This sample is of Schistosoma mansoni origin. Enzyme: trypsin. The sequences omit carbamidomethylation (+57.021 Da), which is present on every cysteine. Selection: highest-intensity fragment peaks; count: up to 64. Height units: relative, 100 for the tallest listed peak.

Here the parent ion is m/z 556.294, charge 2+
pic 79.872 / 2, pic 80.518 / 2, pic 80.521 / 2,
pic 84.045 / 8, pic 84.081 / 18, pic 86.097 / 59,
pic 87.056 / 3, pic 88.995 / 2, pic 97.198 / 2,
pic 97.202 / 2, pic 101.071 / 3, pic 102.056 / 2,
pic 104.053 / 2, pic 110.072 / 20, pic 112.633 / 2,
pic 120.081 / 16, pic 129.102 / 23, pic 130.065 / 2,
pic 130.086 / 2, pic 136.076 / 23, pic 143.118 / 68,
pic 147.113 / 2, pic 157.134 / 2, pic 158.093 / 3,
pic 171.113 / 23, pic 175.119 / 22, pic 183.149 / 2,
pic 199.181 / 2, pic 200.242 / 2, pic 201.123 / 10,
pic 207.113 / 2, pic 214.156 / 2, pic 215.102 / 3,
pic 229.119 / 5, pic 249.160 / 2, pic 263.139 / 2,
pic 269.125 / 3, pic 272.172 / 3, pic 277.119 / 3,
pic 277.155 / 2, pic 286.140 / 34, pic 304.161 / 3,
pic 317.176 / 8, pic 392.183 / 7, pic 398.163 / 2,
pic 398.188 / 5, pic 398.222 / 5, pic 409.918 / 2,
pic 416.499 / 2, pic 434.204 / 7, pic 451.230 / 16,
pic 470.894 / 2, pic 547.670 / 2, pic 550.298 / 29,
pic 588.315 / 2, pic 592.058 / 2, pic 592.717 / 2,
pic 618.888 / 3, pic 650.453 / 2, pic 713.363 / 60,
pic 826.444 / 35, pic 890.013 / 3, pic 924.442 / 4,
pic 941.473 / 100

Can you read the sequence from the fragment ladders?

Precursor neutral mass is 1110.573 Da (m/z 556.294, charge state 2+).

From a start of water plus a proton (19.018), the y ions read from the C-terminal end:
y1 175.119: +156.101 = R
y2 304.161: +129.042 = E
y3 451.230: +147.069 = F
y4 550.298: +99.068 = V
y5 713.363: +163.065 = Y
y6 826.444: +113.081 = L/I
y7 941.473: +115.029 = D
Taking the last y ion from MH+ leaves 170.11 = a gap that fits A + V, or G + L/I (order open)

b-ion ladder, read starting at the N-terminus, from a single proton (1.007):
b2 171.113: +170.106 = a gap that fits A + V, or G + L/I (order open)
b3 286.140: +115.027 = D

Together the steps give [170.106 Da]DLYVFER, with each open stretch written as its mass. L stands for leucine or isoleucine, which have the same mass.

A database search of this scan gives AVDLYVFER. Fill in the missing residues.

170.106: AV, 170.106 by calculation
Peptide mass: 1110.571 Da (calculated).

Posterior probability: 0.99
Annotated peaks: y7 (941.473) | a2 (143.118) | y5 (713.363) | imm(L/I) (86.097) | y6 (826.444) | b3 (286.140) | y4 (550.298) | imm(Y) (136.076) | b2 (171.113) | y1 (175.119) | y3 (451.230) | imm(F) (120.081) | int DL-CO (201.123) | imm(E-H2O) (84.045) | int DLY (392.183) | y3-NH3 (434.204) | int DL (229.119) | y7-NH3 (924.442) | int FE (277.119) | y2 (304.161) | y1-NH3 (158.093) | int VD (215.102) | int LY (277.155) | int YV (263.139) | int LY-CO (249.160) | imm(E) (102.056)